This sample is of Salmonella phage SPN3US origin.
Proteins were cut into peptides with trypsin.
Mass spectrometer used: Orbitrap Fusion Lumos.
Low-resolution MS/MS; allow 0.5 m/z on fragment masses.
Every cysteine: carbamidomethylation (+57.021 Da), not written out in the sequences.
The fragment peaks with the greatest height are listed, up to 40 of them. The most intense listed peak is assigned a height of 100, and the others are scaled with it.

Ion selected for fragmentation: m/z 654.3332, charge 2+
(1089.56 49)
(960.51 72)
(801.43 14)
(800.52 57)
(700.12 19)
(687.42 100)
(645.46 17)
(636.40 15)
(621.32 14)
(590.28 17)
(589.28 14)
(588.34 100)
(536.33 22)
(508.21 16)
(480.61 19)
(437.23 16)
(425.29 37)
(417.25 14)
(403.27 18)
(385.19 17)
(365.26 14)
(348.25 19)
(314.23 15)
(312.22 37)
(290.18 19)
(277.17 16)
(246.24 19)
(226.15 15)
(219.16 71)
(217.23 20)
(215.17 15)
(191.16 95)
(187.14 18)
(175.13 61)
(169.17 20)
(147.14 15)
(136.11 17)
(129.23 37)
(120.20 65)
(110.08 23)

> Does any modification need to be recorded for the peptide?
Negative.

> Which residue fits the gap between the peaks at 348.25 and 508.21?
Gap of 159.96 observed, consistent with residue mass 160.03 for cysteine (C) with carbamidomethylation.

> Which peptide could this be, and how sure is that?
  AFECLVYLHR [0.99]

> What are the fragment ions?
y4 = 588.34; y5 = 687.42; a2 = 191.16; y7 = 960.51; b2 = 219.16; immonium F = 120.20; y1 = 175.13; y6 = 800.52; y8 = 1089.56; y3 = 425.29; y2 = 312.22; immonium H = 110.08; y8-H2O^2 = 536.33; b3 = 348.25; prec-H2O^2 = 645.46; immonium Y = 136.11; b4 = 508.21; y6 isotope = 801.43; y4 isotope = 589.28; b5 = 621.32

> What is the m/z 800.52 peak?
The signal at m/z 800.52 is annotated y6: the last 6 residues (LVYLHR), charge 1+.